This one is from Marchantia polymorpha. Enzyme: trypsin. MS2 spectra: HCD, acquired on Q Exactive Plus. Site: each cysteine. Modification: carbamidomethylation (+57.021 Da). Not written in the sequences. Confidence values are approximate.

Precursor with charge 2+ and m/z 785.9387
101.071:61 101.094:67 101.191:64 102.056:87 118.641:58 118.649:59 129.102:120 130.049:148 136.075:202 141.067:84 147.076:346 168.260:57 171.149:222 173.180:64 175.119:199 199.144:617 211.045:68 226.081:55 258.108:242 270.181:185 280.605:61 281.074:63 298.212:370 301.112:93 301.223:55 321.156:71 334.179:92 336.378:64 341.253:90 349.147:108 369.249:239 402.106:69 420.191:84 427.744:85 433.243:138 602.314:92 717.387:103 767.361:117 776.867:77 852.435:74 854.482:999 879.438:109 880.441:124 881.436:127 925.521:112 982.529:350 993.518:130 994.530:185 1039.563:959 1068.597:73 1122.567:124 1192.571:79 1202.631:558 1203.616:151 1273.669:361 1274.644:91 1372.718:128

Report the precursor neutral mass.
1569.863 Da, where the mass equals 2 times (m/z − 1.00728).

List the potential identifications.
VVVAYGGAPVQNQLR (99%)

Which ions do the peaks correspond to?
y7	854.48
y10	1039.56
b2	199.14
y11	1202.63
b3	298.21
y12	1273.67
b4	369.25
a2	171.15
Imm-Y	136.08
y1	175.12
internal VVA	270.18
internal VVAY	433.24
y13	1372.72
y8	925.52
internal AYGG	349.15
b8	717.39
a4	341.25
y7++	427.74
Imm-Q	101.07